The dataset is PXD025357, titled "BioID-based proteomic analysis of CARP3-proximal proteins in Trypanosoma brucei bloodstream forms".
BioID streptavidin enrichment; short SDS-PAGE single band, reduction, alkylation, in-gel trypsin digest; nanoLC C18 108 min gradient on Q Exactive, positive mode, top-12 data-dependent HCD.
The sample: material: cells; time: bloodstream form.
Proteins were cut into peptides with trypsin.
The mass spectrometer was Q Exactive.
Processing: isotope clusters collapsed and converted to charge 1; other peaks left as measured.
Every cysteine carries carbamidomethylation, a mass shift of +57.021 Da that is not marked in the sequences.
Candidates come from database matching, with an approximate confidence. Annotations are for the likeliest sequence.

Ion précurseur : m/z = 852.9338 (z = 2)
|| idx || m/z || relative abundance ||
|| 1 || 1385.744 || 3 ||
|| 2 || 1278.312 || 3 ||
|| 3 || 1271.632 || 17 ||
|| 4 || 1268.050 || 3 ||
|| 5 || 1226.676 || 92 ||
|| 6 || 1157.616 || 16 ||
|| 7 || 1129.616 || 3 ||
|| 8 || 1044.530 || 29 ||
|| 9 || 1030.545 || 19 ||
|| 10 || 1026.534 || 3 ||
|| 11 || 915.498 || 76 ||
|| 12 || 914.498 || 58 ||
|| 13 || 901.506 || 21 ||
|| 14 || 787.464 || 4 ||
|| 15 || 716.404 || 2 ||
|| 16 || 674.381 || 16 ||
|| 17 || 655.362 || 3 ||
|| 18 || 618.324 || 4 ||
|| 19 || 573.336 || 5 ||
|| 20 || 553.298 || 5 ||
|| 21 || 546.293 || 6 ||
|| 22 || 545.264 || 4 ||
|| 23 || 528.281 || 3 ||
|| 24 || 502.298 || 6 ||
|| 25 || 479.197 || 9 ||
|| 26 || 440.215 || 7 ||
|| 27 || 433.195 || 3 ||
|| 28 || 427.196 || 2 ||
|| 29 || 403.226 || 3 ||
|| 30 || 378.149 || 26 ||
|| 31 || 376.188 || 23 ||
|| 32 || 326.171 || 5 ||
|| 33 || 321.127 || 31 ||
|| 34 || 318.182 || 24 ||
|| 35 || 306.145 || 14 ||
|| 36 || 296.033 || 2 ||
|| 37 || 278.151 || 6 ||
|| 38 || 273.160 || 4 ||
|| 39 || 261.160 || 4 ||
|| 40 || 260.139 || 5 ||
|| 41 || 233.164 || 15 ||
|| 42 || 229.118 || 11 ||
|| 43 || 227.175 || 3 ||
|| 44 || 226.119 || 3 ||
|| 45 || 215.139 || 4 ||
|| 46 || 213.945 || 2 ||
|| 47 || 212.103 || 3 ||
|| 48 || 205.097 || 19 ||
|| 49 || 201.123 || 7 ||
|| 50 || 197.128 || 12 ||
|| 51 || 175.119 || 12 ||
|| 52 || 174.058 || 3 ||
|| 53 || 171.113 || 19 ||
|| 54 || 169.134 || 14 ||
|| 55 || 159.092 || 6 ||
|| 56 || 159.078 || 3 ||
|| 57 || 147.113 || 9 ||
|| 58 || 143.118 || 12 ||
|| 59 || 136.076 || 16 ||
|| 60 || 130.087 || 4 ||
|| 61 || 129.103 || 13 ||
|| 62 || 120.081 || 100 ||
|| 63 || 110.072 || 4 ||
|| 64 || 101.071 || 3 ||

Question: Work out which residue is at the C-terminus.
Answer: That is lysine (K).

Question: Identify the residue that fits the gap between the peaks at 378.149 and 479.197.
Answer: The step is 101.048; threonine (T) has residue mass 101.048 and matches it.

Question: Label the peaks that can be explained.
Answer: {"y1": 147.113, "y4": 502.298, "y5": 573.336, "y6": 674.381, "y7": 787.464, "y8": 901.506, "y9": 1030.545, "y10": 1129.616, "y11": 1226.676, "b1": 174.058, "b2": 321.127, "b3": 378.149, "b4": 479.197, "y1-18": 129.103, "y1-17": 130.087, "y12-18^2": 655.362, "int(GT)": 159.078, "int(PV-28)": 169.134, "int(PV)": 197.128, "int(VE-28)": 201.123, "int(FG)": 205.097, "int(LT)": 215.139, "int(VE)": 229.118, "int(FGT)": 306.145, "int(PVE)": 326.171, "int(PVEN)": 440.215, "int(PVENL)": 553.298, "imm. Q": 101.071, "imm. F": 120.081}

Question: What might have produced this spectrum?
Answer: (+42.01)-MFGTPVENLTANQIK, 99%

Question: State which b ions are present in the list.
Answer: b1, b2, b3 and b4.

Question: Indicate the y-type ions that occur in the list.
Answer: y1, y4, y5, y6, y7, y8, y9, y10 and y11.